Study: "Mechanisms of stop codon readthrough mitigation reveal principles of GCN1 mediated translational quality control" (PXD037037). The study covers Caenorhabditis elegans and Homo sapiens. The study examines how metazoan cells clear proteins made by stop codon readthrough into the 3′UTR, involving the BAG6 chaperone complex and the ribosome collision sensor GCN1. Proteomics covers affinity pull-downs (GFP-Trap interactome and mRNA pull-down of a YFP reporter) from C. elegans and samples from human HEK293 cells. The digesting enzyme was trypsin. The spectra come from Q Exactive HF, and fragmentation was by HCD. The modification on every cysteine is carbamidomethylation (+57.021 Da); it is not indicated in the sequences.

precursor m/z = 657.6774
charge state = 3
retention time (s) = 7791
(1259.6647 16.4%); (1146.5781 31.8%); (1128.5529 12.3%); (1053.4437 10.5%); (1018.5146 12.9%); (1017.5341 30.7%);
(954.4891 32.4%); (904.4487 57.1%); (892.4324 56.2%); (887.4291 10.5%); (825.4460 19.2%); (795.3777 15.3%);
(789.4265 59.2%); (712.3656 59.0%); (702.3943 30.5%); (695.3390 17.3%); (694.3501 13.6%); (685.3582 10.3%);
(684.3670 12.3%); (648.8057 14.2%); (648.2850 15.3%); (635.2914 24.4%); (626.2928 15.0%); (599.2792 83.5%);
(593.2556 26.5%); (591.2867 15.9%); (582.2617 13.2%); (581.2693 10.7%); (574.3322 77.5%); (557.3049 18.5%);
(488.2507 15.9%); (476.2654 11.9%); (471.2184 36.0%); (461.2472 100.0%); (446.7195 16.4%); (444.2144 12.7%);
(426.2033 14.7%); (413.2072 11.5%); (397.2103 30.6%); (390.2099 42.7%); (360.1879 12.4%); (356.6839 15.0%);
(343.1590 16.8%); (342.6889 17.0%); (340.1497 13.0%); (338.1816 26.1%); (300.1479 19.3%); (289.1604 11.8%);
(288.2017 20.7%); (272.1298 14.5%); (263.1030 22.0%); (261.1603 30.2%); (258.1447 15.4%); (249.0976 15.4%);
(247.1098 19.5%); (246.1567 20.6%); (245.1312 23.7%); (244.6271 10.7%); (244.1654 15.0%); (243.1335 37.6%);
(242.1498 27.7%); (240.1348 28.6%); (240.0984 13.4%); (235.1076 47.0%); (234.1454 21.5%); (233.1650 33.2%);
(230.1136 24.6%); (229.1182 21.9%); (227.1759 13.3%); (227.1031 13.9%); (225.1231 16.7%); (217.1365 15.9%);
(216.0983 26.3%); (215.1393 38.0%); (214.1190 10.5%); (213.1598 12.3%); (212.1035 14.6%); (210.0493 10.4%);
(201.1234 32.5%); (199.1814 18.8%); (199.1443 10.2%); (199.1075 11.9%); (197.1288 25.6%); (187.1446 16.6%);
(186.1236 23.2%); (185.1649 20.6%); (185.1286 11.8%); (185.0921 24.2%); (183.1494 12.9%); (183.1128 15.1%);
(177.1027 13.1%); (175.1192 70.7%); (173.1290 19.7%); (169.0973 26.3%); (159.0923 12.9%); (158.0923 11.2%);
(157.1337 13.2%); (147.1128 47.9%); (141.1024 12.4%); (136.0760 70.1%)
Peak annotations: 461.2472: y4 | 599.2792: b6 | 574.3322: y5 | 175.1192: y1 | 789.4265: y7 | 712.3656: b7 | 904.4487: y8 | 390.2099: y3 | 471.2184: b5 | 954.4891: b9 | 1146.5781: y10 | 1017.5341: y9 | 702.3943: y6 | 185.0921: b2 | 825.4460: b8 | 557.3049: y5-NH3 | 695.3390: b7-NH3 | 343.1590: b4 | 1259.6647: y11 | 694.3501: b7-H2O | 684.3670: a7 | 289.1604: y2 | 158.0923: y1-NH3 | 581.2693: b6-H2O | 887.4291: y8-NH3 | 685.3582: y6-NH3
Match: PSSAQQILELDSQLATNR
Estimated confidence: 99%
Runners-up: none
Mods: none | Calculated mass: 1970.0069 Da | Error: +1.8 ppm | Share of listed intensity explained: 38% | Cleavages seen: 15 of 17 | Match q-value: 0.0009 | Neutral mass: 1970.010 Da